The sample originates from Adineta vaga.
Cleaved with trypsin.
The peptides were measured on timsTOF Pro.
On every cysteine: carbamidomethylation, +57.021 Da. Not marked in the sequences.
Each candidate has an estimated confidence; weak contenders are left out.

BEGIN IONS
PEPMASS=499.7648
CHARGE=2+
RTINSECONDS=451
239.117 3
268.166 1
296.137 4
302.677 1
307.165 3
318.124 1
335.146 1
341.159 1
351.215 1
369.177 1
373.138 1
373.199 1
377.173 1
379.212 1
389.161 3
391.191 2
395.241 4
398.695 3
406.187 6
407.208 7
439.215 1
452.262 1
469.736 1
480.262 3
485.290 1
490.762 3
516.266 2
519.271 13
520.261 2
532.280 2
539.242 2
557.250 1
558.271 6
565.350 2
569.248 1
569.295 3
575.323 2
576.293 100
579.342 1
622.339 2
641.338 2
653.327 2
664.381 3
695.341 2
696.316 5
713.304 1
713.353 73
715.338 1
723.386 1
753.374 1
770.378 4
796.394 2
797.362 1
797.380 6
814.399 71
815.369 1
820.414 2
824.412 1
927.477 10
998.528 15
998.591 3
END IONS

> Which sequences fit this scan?
AITHGLACR
P(correct): 99%

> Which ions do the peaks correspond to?
268.166 -> b3-H2O, 296.137 -> int. THG, 318.124 -> y2-NH3, 335.146 -> y2, 379.212 -> int. HGLA, 389.161 -> y3-NH3, 398.695 -> y7-H2O 2+, 406.187 -> y3, 452.262 -> a5, 480.262 -> b5, 490.762 -> parent-H2O 2+, 519.271 -> y4, 575.323 -> b6-H2O, 576.293 -> y5, 664.381 -> b7, 696.316 -> y6-NH3, 713.353 -> y6, 796.394 -> y7-H2O, 797.380 -> y7-NH3, 814.399 -> y7, 824.412 -> b8, 927.477 -> y8

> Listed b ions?
b5, b7 and b8.

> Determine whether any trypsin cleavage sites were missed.
Missed sites: 0.

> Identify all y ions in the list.
y2, y3, y4, y5, y6, y7 and y8.

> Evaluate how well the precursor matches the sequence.
m/z calculated: 499.7636. Resulting error: +2.3 ppm.